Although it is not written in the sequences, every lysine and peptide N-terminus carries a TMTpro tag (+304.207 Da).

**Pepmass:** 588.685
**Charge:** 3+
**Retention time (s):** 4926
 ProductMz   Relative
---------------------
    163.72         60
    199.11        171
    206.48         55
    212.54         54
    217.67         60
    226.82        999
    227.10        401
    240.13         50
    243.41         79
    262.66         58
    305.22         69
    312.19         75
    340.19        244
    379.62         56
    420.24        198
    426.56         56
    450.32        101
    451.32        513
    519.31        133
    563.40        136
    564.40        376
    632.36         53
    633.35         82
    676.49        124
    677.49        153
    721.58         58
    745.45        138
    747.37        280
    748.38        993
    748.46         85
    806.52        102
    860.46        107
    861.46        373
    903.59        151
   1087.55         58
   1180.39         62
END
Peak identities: y1 at 451.32, y2 at 564.40, y3 at 677.49, y4 at 806.52, y5 at 903.59, b1 at 420.24, b2 at 519.31, b3 at 633.35, b4 at 748.38, b5 at 861.46, b7 at 1087.55, internal PE-CO at 199.11, internal PE at 227.10, internal LPE at 340.19
Top candidate: DVNDLPELLK
Probability correct: 99%
Alternative assignments: none in contention
Modifications: only the fixed ones
Elemental formula: C67[13C]14H136N14[15N]4O24
Matched intensity: 58%
Cleavages seen: 9 of 9
Precursor neutral mass: 1763.033 Da
Order not fixed by the main ion series: none

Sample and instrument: The protease used was trypsin. Tandem mass spectra were obtained on Orbitrap Fusion Lumos.